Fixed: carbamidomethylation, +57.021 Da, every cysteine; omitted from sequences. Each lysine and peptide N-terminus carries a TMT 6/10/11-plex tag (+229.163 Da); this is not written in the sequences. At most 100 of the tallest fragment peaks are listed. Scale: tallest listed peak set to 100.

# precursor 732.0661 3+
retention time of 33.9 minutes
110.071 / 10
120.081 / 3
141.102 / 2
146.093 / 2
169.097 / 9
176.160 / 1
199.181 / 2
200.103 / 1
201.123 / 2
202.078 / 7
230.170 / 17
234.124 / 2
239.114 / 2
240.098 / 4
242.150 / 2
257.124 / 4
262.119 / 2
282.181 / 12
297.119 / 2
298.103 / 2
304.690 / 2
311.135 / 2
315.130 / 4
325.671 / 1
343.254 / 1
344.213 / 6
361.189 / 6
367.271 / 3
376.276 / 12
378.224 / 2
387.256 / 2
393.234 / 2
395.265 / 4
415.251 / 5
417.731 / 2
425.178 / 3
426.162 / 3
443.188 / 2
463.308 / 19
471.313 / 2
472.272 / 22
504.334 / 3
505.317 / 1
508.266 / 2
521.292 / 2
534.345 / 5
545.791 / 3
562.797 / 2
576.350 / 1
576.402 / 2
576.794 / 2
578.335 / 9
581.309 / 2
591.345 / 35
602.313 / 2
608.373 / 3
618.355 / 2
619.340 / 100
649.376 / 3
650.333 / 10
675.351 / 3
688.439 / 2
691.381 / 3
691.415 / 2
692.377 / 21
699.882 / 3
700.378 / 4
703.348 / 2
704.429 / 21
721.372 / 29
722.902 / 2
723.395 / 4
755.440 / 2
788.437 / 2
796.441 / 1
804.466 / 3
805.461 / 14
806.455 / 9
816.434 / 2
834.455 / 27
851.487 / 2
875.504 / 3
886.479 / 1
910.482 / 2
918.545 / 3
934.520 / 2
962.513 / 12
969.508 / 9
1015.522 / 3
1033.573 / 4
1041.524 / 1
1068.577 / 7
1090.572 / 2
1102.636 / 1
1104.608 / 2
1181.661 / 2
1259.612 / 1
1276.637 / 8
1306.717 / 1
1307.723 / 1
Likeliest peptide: YQEAIQQADILNDSK
Assignment confidence: 99%
PTMs: only the fixed ones
Monoisotopic mass: 2193.1683 Da
Precursor error: +3.7 ppm
Share of listed intensity explained: 36%
Cleavages seen: 14 of 14
Precursor neutral mass: 2193.176 Da
Residues whose order the peaks leave open: none
Ions assigned:
230.170 whole tag
315.130 internal-QAD
376.276 y1
393.234 b1
443.188 internal-QQAD
463.308 y2
521.292 b2
578.335 y3
650.333 b3
675.351 y4-NH3
692.377 y4
721.372 b4
788.437 y5-NH3
805.461 y5
806.455 a5
834.455 b5
918.545 y6
934.520 a6
962.513 b6
1033.573 y7
1090.572 b7
1104.608 y8
1259.612 b9-NH3
1276.637 b9

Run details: The sample is from Chryseobacterium sp. P567. Sample conditions: strain: WX1; material: cells; time: 24 h; medium: doxycycline degradation medium. The protein sample was treated with trypsin for digestion. Data were collected with HCD fragmentation on Orbitrap Exploris 480.